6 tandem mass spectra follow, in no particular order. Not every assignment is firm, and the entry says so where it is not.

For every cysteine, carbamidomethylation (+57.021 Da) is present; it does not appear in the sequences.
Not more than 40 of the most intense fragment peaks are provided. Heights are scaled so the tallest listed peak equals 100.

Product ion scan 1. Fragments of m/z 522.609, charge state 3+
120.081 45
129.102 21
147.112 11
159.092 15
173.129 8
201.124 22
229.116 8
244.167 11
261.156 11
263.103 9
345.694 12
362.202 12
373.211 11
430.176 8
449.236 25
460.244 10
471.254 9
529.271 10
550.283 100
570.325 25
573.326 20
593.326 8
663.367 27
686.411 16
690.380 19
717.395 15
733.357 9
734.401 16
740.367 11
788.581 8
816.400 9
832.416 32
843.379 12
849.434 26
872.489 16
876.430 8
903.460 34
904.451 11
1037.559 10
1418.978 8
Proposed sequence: VKGGDLFDAITSTNK 99%
Interpreted peaks:
m/z 550.283: y5
m/z 120.081: F immonium
m/z 903.460: b9
m/z 832.416: b8
m/z 663.367: y6
m/z 849.434: y8
m/z 449.236: y4
m/z 570.325: b6
m/z 201.124: internal-DL-28
m/z 129.102: y1-18
m/z 734.401: y7
m/z 717.395: b7
m/z 362.202: y3
m/z 147.112: y1
m/z 261.156: y2
m/z 373.211: internal-AITS
m/z 263.103: internal-FD
m/z 229.116: internal-DL

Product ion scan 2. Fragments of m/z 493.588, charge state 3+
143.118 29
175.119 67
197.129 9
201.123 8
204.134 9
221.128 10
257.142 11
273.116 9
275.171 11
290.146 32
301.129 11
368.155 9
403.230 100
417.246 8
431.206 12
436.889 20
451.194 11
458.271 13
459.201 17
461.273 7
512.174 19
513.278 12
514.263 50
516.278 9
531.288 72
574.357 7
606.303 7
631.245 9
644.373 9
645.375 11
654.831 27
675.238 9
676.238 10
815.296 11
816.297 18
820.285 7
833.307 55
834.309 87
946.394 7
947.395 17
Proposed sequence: GLPENEHQLSVAGK 80% / something else 20%
Interpreted peaks:
m/z 143.118: a2
m/z 654.831: y12^2
m/z 436.889: y12^3
m/z 275.171: y3
m/z 204.134: y2
m/z 606.303: y11^2
m/z 574.357: y6
m/z 461.273: y5

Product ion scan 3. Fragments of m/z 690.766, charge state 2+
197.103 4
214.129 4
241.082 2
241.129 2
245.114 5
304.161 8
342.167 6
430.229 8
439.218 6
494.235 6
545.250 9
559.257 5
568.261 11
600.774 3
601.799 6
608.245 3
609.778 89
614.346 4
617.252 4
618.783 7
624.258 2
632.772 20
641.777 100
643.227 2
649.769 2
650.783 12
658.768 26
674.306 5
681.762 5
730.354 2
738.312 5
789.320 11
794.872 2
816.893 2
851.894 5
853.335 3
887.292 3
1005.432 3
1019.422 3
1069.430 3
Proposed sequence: GRFS(ph)DEDATRM(ox) 98%
Interpreted peaks:
m/z 641.777: precursor-98^2
m/z 658.768: precursor-64^2
m/z 789.320: b7-98
m/z 545.250: b5-98
m/z 494.235: y4
m/z 559.257: b10-98^2
m/z 681.762: precursor-18^2
m/z 738.312: y6
m/z 674.306: y6-64
m/z 197.103: b2-17
m/z 214.129: b2
m/z 887.292: b7
m/z 853.335: y7
m/z 1069.430: y9-98
m/z 608.245: b10^2
m/z 643.227: b5

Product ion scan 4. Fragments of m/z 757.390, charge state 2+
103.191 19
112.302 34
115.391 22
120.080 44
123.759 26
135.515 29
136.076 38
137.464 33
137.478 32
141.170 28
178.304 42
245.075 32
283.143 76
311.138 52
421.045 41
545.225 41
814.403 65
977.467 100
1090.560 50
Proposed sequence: FYLLYIRPEGQD 90%
Interpreted peaks:
m/z 977.467: y8
m/z 283.143: a2
m/z 814.403: y7
m/z 311.138: b2
m/z 1090.560: y9
m/z 120.080: F immonium
m/z 545.225: y5
m/z 136.076: Y immonium
m/z 245.075: y2-17

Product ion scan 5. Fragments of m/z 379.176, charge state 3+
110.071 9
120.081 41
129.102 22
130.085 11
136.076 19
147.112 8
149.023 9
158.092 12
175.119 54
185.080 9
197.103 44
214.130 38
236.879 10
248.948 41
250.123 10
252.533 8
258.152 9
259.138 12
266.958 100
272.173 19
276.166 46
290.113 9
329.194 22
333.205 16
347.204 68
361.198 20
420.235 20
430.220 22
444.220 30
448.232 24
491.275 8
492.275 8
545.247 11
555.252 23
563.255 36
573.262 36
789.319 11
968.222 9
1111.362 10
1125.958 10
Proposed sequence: GRFSDED(-h2o)ATR 90%
Interpreted peaks:
m/z 347.204: y3
m/z 175.119: y1
m/z 276.166: y2
m/z 197.103: b2-17
m/z 120.081: F immonium
m/z 214.130: b2
m/z 573.262: y5
m/z 563.255: b5
m/z 444.220: y4
m/z 448.232: b4
m/z 555.252: y5-18
m/z 430.220: b4-18
m/z 329.194: y3-18
m/z 361.198: b3
m/z 420.235: a4
m/z 333.205: a3
m/z 158.092: y1-17
m/z 259.138: y2-17
m/z 545.247: b5-18
m/z 789.319: b7
m/z 258.152: y2-18

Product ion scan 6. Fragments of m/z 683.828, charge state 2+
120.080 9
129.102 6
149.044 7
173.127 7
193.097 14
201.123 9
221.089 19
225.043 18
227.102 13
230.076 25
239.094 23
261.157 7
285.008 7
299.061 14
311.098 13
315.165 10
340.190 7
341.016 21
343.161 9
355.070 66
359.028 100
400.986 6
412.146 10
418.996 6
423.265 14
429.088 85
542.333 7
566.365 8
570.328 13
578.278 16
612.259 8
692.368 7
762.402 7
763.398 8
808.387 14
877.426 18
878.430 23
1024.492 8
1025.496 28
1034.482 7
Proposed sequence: GGDLFDAITS(fo)TNK 20% / GGDLFDAITST(fo)NK 10% / GGDLFDAIT(fo)STNK 10% / something else 60%
Positional isomers that this scan does not fully resolve.
Interpreted peaks (best match):
m/z 230.076: b3
m/z 877.426: y8
m/z 578.278: y5
m/z 315.165: a4
m/z 343.161: b4
m/z 120.080: F immonium
m/z 1024.492: y9
m/z 762.402: y7
m/z 261.157: y2
m/z 129.102: y1-18

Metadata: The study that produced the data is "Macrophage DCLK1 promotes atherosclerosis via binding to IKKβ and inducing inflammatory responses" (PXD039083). Material from Homo sapiens was analysed. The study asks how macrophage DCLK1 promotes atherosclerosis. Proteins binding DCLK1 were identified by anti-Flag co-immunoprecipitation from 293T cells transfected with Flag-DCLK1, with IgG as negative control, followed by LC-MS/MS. Experimental condition: strain: HEK293T; material: cell lysate immunoprecipitate; genotype: Flag-DCLK1 overexpression; extract: co-immunoprecipitation. The peptides come from proteins digested with trypsin. Acquisition details: instrument Q Exactive Plus, fragmentation HCD.